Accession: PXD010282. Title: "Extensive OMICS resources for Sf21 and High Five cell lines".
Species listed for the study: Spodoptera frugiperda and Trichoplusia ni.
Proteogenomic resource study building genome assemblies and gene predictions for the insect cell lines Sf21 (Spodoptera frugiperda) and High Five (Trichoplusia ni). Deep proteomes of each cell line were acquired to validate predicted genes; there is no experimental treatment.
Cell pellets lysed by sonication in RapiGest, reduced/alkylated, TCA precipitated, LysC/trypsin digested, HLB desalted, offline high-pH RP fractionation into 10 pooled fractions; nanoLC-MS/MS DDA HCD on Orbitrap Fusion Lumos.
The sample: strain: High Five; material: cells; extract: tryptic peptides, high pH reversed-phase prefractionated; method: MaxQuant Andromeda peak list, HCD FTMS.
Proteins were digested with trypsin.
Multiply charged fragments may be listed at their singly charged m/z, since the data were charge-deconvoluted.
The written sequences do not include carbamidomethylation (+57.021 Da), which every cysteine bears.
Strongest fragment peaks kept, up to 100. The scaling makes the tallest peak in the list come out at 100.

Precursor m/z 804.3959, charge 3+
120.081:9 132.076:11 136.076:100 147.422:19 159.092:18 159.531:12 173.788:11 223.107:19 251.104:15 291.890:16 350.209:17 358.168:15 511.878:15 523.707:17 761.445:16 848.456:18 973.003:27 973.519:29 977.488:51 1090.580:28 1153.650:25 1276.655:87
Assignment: YSTDPTASALQWLEAEQTSGKK (90%)
Monoisotopic mass: 2410.1652 Da | Precursor mass error: +0.3 ppm | Intensity explained: 63% | Bond coverage: 6 of 21 | Taxon: Trichoplusia ni | Neutral mass: 2410.166 Da | Order not fixed by the main ion series: Y1-S2, T3-D4, P5-Q11, A15-K22
Peak annotations:
  136.08 imm. Y
  1276.66 y11
  977.49 y9
  1090.58 y10
  973.00 y18++
  223.11 a2
  848.46 y8
  159.09 imm. W
  251.10 b2